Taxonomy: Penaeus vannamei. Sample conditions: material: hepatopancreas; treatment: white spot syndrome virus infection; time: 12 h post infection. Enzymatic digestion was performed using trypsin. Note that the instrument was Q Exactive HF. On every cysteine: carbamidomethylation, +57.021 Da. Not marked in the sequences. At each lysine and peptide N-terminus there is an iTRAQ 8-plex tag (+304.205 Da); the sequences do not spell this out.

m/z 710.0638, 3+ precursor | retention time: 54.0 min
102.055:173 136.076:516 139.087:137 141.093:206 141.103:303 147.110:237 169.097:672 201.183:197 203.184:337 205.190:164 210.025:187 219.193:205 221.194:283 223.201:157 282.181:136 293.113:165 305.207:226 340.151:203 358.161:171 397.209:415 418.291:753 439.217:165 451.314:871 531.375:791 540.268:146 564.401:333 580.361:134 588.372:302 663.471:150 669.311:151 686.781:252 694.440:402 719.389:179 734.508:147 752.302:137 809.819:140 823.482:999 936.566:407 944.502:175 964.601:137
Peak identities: {"y1": 451.314, "y2": 580.361, "b4": 719.389, "b7-18": 944.502, "imm E": 102.055}
Shortlist: {"GDIEVGSLISAAMEK": "55%"}
Measured neutral mass: 2127.170 Da